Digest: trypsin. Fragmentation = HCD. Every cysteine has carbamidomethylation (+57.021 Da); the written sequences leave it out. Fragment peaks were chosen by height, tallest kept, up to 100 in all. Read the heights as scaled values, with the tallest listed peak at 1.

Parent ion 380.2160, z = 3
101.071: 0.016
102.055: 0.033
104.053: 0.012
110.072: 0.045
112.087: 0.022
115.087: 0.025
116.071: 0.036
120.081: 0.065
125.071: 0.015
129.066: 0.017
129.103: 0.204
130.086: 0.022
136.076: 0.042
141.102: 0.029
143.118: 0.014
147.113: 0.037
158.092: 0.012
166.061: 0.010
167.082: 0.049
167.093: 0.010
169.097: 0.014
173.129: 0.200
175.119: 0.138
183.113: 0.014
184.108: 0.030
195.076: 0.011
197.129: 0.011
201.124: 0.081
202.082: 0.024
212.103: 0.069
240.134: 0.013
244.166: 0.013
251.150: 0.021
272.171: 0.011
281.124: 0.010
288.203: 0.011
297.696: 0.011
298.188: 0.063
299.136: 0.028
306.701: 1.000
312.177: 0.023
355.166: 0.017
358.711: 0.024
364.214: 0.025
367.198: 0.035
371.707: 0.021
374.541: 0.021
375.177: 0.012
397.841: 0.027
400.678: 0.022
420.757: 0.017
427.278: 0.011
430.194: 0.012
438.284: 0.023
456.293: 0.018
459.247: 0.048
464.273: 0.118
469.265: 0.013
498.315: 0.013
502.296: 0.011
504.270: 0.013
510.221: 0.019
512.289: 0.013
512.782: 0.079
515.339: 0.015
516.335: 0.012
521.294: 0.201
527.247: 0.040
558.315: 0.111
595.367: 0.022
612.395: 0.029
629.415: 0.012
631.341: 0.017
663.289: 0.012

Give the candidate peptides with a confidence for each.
{"PNSIDPALRR": "almost certain, 99%"}

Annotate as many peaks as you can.
ion	m/z
immonium R-NH3	112.087
int. PA-CO	141.102
y1-NH3	158.092
int. PA	169.097
int. SI-CO	173.129
y1	175.119
int. SI-H2O	183.113
a2	184.108
b2-NH3	195.076
int. SI	201.124
int. NS	202.082
b2	212.103
b3-H2O	281.124
y5-NH3²⁺	298.188
b3	299.136
y5²⁺	306.701
y6²⁺	364.214
parent-NH3³⁺	374.541
y7²⁺	420.757
y3-NH3	427.278
int. NSID	430.194
int. PALR	438.284
y8²⁺	464.273
y4-NH3	498.315
b5-NH3	510.221
y9-H2O²⁺	512.289
y9-NH3²⁺	512.782
y4	515.339
y9²⁺	521.294
b5	527.247
y5-NH3	595.367
y5	612.395

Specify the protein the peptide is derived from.
Transitional endoplasmic reticulum ATPase (VCP, P55072), residues 350 to 359.

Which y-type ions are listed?
y1, y4, y5, y6, y7, y8 and y9.